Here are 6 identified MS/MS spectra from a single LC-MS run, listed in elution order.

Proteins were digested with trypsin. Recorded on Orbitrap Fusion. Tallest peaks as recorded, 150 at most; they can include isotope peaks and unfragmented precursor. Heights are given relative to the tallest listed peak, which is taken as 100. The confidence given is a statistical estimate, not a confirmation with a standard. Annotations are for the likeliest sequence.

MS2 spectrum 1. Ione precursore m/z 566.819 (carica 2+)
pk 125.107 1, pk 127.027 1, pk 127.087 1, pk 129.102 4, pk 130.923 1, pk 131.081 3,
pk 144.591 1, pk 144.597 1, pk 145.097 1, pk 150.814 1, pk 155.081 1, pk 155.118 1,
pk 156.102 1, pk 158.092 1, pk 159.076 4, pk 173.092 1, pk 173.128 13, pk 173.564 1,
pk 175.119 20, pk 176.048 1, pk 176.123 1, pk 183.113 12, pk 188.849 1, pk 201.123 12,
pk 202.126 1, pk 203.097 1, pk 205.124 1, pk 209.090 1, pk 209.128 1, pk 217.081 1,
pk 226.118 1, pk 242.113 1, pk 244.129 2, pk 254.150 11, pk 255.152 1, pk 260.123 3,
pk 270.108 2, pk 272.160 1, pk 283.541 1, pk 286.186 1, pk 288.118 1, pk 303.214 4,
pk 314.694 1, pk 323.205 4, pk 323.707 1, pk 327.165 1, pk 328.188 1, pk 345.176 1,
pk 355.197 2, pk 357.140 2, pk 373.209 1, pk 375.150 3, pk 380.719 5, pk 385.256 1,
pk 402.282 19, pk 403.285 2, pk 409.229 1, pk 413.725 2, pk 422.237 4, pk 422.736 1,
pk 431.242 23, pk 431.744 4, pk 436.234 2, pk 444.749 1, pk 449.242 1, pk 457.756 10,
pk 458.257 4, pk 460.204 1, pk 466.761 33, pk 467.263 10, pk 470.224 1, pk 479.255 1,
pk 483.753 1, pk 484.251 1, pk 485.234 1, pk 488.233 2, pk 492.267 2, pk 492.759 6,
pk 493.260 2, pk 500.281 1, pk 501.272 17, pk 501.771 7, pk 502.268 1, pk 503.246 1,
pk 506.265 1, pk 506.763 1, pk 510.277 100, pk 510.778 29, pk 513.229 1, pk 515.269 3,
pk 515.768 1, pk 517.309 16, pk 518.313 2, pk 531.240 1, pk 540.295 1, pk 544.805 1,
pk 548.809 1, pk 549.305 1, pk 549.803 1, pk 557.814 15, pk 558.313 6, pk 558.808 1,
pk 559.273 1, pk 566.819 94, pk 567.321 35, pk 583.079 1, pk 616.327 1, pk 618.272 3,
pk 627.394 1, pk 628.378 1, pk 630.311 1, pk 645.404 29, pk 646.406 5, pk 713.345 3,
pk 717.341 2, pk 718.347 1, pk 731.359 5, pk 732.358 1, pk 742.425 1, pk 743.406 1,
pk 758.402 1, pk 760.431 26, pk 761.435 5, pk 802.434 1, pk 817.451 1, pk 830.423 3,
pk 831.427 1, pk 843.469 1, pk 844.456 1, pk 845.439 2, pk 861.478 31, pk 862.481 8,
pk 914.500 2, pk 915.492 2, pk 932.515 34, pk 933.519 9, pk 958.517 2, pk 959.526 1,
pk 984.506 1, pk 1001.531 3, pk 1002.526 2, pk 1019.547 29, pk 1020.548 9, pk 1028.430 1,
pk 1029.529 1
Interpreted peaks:
y1 175.12
y2 303.21
y3 402.28
y4 517.31
y5 645.40
y5++ 323.21
y6 760.43
y6++ 380.72
y7 861.48
y7++ 431.24
y8 932.52
y8++ 466.76
y9 1019.55
y9++ 510.28
b2 201.12
b3 272.16
b4 373.21
b5 488.23
b6 616.33
b7 731.36
b8 830.42
b9 958.52
y1-NH3 158.09
y2-NH3 286.19
y3-NH3 385.26
y4-NH3 500.28
y5-H2O 627.39
y5-NH3 628.38
y5-NH3++ 314.69
y6-H2O 742.43
y6-NH3 743.41
y7-H2O 843.47
y7-NH3 844.46
y7-H2O++ 422.24
y8-H2O 914.50
y8-NH3 915.49
y8-H2O++ 457.76
y9-H2O 1001.53
y9-H2O++ 501.27
b2-H2O 183.11
b3-H2O 254.15
b4-H2O 355.20
b5-H2O 470.22
b7-H2O 713.35
a2 173.13
a8 802.43
p-H2O++ 557.81
p++ 566.82
int SA-CO 131.08
int AT-CO 145.10
int AT-H2O 155.08
int SA 159.08
int AT 173.09
int TD 217.08
int SAT-H2O 242.11
int DK 244.13
int SAT 260.12
int ATD-H2O 270.11
int ATD 288.12
int TDK-H2O 327.17
int TDK 345.18
int SATD 375.15
int TDKD 460.20
y1 M+1 176.12
b2 M+1 202.13
b3-H2O M+1 255.15
y5++ M+1 323.71
y3 M+1 403.29
y7-H2O++ M+1 422.74
y7++ M+1 431.74
y8-H2O++ M+1 458.26
y8++ M+1 467.26
y9-H2O++ M+1 501.77
y9-H2O++ M+2 502.27
y9++ M+1 510.78
y4 M+1 518.31
p-H2O++ M+1 558.31
p++ M+1 567.32
y5 M+1 646.41
b7 M+1 732.36
y6 M+1 761.44
b8 M+1 831.43
y7 M+1 862.48
y8 M+1 933.52
b9 M+1 959.53
y9-H2O M+1 1002.53
y9 M+1 1020.55
First choice: ISATDKDVKR, 99%
Backbone bonds with an ion: 9 of 9; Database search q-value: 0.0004

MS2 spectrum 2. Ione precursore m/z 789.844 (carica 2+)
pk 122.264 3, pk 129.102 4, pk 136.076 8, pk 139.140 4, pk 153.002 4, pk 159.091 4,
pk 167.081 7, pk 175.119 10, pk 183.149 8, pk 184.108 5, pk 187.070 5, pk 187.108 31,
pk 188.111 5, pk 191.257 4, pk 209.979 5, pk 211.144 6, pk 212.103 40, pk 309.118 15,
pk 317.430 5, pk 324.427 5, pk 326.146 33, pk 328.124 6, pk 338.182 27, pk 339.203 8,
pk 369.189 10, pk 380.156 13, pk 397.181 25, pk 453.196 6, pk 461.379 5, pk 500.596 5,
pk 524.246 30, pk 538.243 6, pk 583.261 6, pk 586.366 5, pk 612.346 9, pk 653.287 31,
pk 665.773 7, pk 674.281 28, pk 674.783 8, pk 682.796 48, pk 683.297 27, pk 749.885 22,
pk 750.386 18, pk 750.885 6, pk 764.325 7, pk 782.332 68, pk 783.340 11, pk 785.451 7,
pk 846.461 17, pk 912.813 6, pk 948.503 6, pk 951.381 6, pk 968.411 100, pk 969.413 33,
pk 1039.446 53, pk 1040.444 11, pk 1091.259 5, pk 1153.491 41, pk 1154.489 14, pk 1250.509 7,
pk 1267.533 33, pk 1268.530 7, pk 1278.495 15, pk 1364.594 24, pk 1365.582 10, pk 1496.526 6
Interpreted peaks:
y1 175.12
y2 338.18
y4 524.25
y5 653.29
y6 782.33
y7 968.41
y8 1039.45
y9 1153.49
y10 1267.53
y11 1364.59
y11++ 682.80
y6-H2O 764.33
y7-NH3 951.38
y10-NH3 1250.51
y11-NH3++ 674.28
a2 187.11
int PN-CO 184.11
int EG 187.07
int PN 212.10
int PNN 326.15
int PNNA 397.18
int PNNAW 583.26
imm(Y) 136.08
imm(W) 159.09
a2 M+1 188.11
y11-NH3++ M+1 674.78
y11++ M+1 683.30
y6 M+1 783.34
y7 M+1 969.41
y8 M+1 1040.44
y9 M+1 1154.49
y10 M+1 1268.53
First choice: DVPNNAWEEGEYR, 99%
Backbone bonds with an ion: 10 of 12; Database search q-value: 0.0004

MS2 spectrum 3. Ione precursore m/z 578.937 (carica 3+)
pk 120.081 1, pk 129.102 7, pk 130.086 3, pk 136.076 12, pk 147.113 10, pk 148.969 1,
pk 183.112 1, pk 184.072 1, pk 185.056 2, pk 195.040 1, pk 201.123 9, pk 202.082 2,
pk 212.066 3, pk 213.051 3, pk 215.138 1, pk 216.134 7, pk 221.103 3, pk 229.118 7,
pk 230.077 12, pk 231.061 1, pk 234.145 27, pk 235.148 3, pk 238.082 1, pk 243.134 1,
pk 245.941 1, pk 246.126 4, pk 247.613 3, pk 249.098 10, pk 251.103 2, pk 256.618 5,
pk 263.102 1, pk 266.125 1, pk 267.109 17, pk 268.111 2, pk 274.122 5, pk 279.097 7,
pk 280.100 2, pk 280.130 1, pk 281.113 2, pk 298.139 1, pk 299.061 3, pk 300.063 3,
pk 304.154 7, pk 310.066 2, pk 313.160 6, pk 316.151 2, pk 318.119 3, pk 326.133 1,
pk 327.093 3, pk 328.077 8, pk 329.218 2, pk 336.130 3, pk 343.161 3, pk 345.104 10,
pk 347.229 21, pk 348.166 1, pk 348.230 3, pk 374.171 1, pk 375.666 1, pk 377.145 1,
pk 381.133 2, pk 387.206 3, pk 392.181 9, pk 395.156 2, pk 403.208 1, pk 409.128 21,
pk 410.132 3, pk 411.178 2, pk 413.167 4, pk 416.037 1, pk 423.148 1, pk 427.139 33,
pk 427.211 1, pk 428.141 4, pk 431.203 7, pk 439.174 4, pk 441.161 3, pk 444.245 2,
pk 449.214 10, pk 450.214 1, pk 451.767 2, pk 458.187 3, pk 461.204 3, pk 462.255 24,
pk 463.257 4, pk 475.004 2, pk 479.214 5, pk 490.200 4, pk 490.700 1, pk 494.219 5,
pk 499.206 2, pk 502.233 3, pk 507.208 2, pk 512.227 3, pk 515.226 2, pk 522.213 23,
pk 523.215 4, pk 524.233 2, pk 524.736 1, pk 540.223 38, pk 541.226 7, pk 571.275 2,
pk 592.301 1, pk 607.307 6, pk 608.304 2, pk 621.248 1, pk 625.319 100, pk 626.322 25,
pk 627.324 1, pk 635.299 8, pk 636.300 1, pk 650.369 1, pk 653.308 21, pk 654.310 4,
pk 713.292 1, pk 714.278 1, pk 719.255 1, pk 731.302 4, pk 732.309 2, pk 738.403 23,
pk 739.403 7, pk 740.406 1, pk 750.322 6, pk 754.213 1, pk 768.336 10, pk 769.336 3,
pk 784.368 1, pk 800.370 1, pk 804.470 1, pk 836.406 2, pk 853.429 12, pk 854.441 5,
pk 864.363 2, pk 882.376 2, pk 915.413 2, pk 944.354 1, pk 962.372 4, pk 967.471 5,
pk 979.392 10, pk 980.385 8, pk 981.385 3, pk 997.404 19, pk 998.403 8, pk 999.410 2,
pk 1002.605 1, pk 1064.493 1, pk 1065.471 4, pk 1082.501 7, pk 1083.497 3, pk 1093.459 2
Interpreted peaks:
y1 147.11
y2 234.15
y3 347.23
y4 462.26
y5 625.32
y5++ 313.16
y6 738.40
y7 853.43
y8 967.47
y9 1082.50
b2 267.11
b3 427.14
b4 540.22
b5 653.31
b6 768.34
b7 882.38
b8 997.40
b8++ 499.21
y1-H2O 129.10
y1-NH3 130.09
y2-H2O 216.13
y3-H2O 329.22
y4-H2O 444.25
y5-H2O 607.31
y5-H2O++ 304.15
y7-NH3 836.41
y9-H2O 1064.49
y9-NH3 1065.47
b2-H2O 249.10
b3-H2O 409.13
b4-H2O 522.21
b5-H2O 635.30
b6-H2O 750.32
b6-H2O++ 375.67
b7-H2O 864.36
b8-H2O 979.39
b8-H2O++ 490.20
b9-NH3 1093.46
a4 512.23
int LS-H2O 183.11
int LS 201.12
int DN-CO 202.08
int ID 229.12
int DN 230.08
int C[+57.0215]L-CO 246.13
int YD-CO 251.10
int C[+57.0215]L 274.12
int YD 279.10
int DLS-H2O 298.14
int DLS 316.15
int IDN 343.16
int DND 345.10
int C[+57.0215]LI 387.21
int DIY 392.18
int HC[+57.0215]L 411.18
int IDND 458.19
int YDLS 479.21
int C[+57.0215]LID 502.23
int DIYD 507.21
imm(Y) 136.08
y2 M+1 235.15
b2 M+1 268.11
int YD M+1 280.10
y3 M+1 348.23
b3-H2O M+1 410.13
b3 M+1 428.14
y4 M+1 463.26
b8-H2O++ M+1 490.70
b4-H2O M+1 523.22
b4 M+1 541.23
y5 M+1 626.32
y5 M+2 627.32
b5-H2O M+1 636.30
b5 M+1 654.31
y6 M+1 739.40
y6 M+2 740.41
b6 M+1 769.34
b8 M+1 998.40
b8 M+2 999.41
y9 M+1 1083.50
First choice: EHC[+57.0215]LIDNDIYDLSK, 99%
Backbone bonds with an ion: 12 of 13; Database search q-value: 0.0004

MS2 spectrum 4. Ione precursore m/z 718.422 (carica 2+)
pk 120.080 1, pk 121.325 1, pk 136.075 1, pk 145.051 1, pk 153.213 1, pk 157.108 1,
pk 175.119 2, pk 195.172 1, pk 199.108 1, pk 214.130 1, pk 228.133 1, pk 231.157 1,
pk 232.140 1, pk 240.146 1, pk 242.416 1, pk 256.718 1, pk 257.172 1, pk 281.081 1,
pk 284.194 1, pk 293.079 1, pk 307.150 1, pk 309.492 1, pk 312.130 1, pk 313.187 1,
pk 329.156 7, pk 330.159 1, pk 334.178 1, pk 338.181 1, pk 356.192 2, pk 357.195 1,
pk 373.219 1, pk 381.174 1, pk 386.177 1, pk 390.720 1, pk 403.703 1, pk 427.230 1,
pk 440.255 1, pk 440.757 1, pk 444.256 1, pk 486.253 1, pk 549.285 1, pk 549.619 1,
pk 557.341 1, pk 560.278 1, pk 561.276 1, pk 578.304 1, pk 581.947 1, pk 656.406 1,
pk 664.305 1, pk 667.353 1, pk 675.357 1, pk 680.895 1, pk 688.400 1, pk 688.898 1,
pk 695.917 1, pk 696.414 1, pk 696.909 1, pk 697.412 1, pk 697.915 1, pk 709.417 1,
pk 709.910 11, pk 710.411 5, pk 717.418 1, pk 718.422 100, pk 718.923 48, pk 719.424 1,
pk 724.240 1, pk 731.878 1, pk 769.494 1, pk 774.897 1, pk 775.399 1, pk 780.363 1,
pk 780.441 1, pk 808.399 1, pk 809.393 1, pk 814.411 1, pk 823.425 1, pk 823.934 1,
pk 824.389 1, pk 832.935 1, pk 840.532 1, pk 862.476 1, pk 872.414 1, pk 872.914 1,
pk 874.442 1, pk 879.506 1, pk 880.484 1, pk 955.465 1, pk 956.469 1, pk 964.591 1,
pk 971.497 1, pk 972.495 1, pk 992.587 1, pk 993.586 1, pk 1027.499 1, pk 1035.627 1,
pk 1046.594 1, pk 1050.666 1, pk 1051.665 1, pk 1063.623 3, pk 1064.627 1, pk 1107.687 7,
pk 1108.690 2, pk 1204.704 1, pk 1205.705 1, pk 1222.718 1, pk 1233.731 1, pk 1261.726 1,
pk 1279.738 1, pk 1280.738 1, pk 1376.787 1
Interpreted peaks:
y1 175.12
y3 373.22
y4 444.26
y5 557.34
y6 656.41
y7 769.49
y8 840.53
y10 1050.67
y11 1107.69
y12 1222.72
y13 1279.74
b2 214.13
b3 329.16
b4 386.18
b7 667.35
b7++ 334.18
b8 780.44
b8++ 390.72
b9 879.51
b9++ 440.26
b10 992.59
b11 1063.62
b13 1261.73
y1-H2O 157.11
y3-NH3 356.19
y4-NH3 427.23
y12-H2O 1204.70
b3-NH3 312.13
b6-H2O 578.30
b9-NH3 862.48
b11-NH3 1046.59
a10 964.59
a11 1035.63
a13 1233.73
p-H2O++ 709.42
p-NH3++ 709.91
p++ 718.42
int PT 199.11
int ALV 284.19
b3 M+1 330.16
y3-NH3 M+1 357.20
b9++ M+1 440.76
p-NH3++ M+1 710.41
p++ M+1 718.92
p++ M+2 719.42
b10 M+1 993.59
y10 M+1 1051.67
b11 M+1 1064.63
y11 M+1 1108.69
y13 M+1 1280.74
First choice: RGDGPIALVLAPTR, 99%
Backbone bonds with an ion: 11 of 13; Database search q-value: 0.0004

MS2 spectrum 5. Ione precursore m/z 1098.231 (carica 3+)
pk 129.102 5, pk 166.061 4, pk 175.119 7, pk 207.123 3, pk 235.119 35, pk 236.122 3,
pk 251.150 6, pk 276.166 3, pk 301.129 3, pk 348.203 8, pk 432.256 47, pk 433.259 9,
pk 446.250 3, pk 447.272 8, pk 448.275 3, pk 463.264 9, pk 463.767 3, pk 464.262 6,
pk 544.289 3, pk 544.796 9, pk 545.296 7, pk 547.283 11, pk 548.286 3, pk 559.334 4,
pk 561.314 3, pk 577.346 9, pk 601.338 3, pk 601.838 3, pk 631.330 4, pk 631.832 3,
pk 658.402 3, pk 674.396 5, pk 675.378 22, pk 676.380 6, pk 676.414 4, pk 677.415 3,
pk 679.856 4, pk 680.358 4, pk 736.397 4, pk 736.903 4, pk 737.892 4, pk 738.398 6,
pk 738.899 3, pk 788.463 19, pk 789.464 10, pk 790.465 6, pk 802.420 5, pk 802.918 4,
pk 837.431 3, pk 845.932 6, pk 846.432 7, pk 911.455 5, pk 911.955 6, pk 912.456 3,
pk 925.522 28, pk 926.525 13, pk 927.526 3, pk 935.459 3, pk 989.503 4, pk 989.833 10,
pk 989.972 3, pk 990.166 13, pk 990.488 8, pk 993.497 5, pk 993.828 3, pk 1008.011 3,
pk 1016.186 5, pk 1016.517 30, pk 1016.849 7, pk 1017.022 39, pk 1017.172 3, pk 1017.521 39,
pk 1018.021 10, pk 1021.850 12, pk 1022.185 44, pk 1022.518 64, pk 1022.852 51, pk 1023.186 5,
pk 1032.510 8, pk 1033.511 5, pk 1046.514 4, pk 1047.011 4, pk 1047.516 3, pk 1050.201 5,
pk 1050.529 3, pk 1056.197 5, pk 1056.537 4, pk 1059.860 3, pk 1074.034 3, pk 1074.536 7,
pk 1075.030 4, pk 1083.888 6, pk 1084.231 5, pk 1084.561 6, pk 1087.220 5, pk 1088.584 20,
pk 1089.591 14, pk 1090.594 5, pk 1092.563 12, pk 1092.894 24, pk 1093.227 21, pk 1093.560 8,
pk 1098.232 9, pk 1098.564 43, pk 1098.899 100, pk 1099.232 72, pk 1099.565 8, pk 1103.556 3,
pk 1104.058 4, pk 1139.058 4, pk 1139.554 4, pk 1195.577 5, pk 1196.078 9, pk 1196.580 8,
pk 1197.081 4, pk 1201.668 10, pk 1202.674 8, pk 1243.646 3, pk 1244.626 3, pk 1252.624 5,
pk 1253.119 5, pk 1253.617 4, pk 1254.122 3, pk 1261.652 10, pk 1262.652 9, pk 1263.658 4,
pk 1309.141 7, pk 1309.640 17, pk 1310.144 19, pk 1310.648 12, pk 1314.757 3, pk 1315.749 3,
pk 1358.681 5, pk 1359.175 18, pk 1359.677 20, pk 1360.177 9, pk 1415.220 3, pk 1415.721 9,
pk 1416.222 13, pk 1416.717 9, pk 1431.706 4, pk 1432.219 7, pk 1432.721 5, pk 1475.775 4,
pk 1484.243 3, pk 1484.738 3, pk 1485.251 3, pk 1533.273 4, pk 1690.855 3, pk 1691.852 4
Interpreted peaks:
y1 175.12
y2 276.17
y4 432.26
y5 547.28
y6 675.38
y7 788.46
y8 925.52
y8++ 463.26
y9 1088.58
y9++ 544.80
y10 1201.67
y10++ 601.34
y11 1314.76
y12++ 737.89
y13++ 802.42
y14 1690.86
y14++ 845.93
y15++ 911.46
y17++ 1016.52
y18++ 1074.03
y20++ 1195.58
y22++ 1309.14
y24++ 1415.22
y25+++ 989.50
y26+++ 1021.85
b5 577.35
b6 676.41
b11 1261.65
b11++ 631.33
b12++ 679.86
b13++ 736.40
b17++ 989.97
b18++ 1046.51
b4-H2O 446.25
b5-H2O 559.33
b6-H2O 658.40
b11-H2O 1243.65
b11-NH3 1244.63
p-NH3+++ 1092.56
p+++ 1098.23
int PH-CO 207.12
int PH 235.12
int HL 251.15
int YH 301.13
int PHL 348.20
int PHLV 447.27
int HLVN 464.26
int PHLVN 561.31
int PHLVNL 674.40
int PH M+1 236.12
y4 M+1 433.26
int PHLV M+1 448.28
y8++ M+1 463.77
y9++ M+1 545.30
y5 M+1 548.29
y10++ M+1 601.84
b11++ M+1 631.83
y6 M+1 676.38
b6 M+1 677.42
b12++ M+1 680.36
b13++ M+1 736.90
y12++ M+1 738.40
y12++ M+2 738.90
y7 M+1 789.46
y7 M+2 790.47
y13++ M+1 802.92
y14++ M+1 846.43
y15++ M+1 911.96
y15++ M+2 912.46
y8 M+1 926.53
y8 M+2 927.53
y25+++ M+1 989.83
y25+++ M+2 990.17
y17++ M+1 1017.02
y17++ M+2 1017.52
y17++ M+3 1018.02
b18++ M+1 1047.01
b18++ M+2 1047.52
y18++ M+1 1074.54
y18++ M+2 1075.03
y9 M+1 1089.59
y9 M+2 1090.59
p-NH3+++ M+1 1092.89
p-NH3+++ M+2 1093.23
p-NH3+++ M+3 1093.56
y20++ M+1 1196.08
y20++ M+2 1196.58
y20++ M+3 1197.08
y10 M+1 1202.67
b11 M+1 1262.65
b11 M+2 1263.66
y22++ M+1 1309.64
y22++ M+2 1310.14
y22++ M+3 1310.65
y24++ M+1 1415.72
y24++ M+2 1416.22
y24++ M+3 1416.72
y14 M+1 1691.85
First choice: KTPHLVNLNEDPLMSEC[+57.0215]LLYHIKDGVTR, 99%
Backbone bonds with an ion: 23 of 27; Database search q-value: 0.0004; Species: Homo sapiens

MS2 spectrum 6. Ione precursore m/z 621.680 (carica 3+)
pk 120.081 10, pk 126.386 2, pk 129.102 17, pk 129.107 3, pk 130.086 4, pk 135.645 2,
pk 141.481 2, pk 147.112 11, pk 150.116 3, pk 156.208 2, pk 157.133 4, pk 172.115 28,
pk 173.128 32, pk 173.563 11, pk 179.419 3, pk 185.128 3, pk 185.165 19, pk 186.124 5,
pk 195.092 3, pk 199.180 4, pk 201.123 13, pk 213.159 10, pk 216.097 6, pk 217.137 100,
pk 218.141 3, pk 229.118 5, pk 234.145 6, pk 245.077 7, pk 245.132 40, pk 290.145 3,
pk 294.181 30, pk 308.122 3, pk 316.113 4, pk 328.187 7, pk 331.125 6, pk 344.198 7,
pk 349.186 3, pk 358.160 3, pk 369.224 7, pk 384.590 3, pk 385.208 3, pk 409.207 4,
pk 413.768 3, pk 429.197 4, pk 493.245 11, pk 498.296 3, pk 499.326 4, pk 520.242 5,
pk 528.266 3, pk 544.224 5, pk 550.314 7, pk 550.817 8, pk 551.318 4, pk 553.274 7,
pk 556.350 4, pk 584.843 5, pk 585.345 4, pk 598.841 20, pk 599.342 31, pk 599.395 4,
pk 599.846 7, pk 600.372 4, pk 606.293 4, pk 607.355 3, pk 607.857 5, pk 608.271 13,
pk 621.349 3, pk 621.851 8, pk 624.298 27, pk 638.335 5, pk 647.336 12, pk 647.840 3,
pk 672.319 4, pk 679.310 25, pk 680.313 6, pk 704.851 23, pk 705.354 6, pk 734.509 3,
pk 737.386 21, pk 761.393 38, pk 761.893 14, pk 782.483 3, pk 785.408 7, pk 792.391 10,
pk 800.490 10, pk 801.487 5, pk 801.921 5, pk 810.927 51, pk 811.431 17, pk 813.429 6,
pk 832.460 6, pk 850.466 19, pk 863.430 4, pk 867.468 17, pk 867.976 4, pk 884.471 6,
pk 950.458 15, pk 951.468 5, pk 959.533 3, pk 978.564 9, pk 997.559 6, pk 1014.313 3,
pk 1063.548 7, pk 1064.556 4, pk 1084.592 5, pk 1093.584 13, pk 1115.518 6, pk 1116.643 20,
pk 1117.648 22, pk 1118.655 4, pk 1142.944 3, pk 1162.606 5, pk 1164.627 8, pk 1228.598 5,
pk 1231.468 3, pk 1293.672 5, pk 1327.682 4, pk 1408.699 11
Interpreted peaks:
y1 147.11
y2 234.15
y4 493.25
y5 608.27
y6 679.31
y7 792.39
y8 863.43
y9 950.46
y10 1063.55
y11 1162.61
b2 201.12
b8 800.49
y1-H2O 129.10
y1-NH3 130.09
b4-H2O 385.21
b5-H2O 498.30
b8-H2O 782.48
a2 173.13
y6 M+1 680.31
b8 M+1 801.49
y9 M+1 951.47
y10 M+1 1064.56
First choice: SLTTLGKVISALADMQSK, 99%
Backbone bonds with an ion: 11 of 17; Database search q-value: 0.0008; Species: Homo sapiens
Apparently also in the isolation window: MLVLDEADKLLSQDFK/3 at m/z 622.33, with b2 245.13, y2 294.18, b3 344.20, y3 409.21, y5 624.30, y6 737.39, y7 850.47, y8 978.56, y9 1093.58, y10 1164.63, y11 1293.67, y12 1408.70